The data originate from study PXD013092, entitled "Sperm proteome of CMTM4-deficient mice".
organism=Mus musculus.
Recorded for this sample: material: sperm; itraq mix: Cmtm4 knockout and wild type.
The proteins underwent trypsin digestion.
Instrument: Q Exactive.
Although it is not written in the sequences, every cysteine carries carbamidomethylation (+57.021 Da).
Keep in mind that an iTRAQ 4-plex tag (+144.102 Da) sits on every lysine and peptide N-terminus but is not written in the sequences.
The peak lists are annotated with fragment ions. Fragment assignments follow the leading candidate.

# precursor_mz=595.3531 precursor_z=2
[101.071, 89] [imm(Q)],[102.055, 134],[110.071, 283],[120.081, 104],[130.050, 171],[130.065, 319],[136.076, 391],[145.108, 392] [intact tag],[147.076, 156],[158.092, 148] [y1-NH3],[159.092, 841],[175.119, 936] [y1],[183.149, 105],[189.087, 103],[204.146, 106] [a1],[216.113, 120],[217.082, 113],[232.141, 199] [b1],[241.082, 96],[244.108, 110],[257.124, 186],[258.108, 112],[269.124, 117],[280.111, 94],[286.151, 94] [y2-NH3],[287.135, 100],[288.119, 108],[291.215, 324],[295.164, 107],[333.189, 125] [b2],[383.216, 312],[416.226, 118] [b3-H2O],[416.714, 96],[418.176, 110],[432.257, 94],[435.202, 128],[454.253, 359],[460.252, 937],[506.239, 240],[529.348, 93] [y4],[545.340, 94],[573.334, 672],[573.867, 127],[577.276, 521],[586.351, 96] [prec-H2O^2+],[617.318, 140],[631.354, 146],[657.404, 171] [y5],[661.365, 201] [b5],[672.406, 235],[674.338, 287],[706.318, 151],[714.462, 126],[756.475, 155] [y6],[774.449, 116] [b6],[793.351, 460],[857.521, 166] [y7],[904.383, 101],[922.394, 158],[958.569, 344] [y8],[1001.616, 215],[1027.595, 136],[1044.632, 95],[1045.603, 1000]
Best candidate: STTVQLLQR
Certainty: almost certain
Lower-ranked matches: nothing close
Elemental formula: C48[13C]3H92N15[15N]O16
Mass error: -2.7 ppm
Explained intensity: 24%
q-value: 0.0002
Measured neutral mass: 1188.692 Da